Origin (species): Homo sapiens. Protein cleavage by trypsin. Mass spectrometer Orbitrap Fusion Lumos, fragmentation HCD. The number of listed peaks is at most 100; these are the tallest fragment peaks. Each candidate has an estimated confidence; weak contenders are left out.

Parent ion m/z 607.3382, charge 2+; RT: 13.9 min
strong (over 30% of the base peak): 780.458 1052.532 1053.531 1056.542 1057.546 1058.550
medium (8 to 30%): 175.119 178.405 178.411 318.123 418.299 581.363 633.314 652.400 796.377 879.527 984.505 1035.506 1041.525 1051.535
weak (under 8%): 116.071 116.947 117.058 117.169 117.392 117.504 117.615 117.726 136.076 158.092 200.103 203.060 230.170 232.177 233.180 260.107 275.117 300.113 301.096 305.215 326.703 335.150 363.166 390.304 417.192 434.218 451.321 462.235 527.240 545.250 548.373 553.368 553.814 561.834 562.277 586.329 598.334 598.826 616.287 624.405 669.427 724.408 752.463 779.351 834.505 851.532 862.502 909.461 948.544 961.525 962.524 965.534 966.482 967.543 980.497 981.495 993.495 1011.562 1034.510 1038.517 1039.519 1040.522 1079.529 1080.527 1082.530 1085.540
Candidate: [TMTpro]-LYAQVC[Carbamidomethyl]R
Assignment confidence: 0.99
Modified residues: a TMTpro tag on the N-terminus and carbamidomethylation on C6
Theoretical neutral mass: 1212.6610 Da
Share of listed intensity explained: 27%
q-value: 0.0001
Observed mass: 1212.662 Da
Order not shown by the fragments: none
Assigned peaks:
| m/z | ion |
|---|---|
| 136.08 | imm. Y |
| 158.09 | y1-NH3 |
| 175.12 | y1 |
| 305.22 | intact tag |
| 318.12 | y2-NH3 |
| 335.15 | y2 |
| 363.17 | internal YAQ |
| 390.30 | a1 |
| 417.19 | y3-NH3 |
| 418.30 | b1 |
| 434.22 | y3 |
| 462.24 | internal YAQV |
| 545.25 | y4-NH3 |
| 553.37 | a2 |
| 562.28 | y4 |
| 581.36 | b2 |
| 598.33 | prec-H2O 2+ |
| 598.83 | prec-NH3 2+ |
| 616.29 | y5-NH3 |
| 624.41 | a3 |
| 633.31 | y5 |
| 652.40 | b3 |
| 752.46 | a4 |
| 779.35 | y6-NH3 |
| 780.46 | b4 |
| 796.38 | y6 |
| 851.53 | a5 |
| 862.50 | b5-NH3 |
| 879.53 | b5 |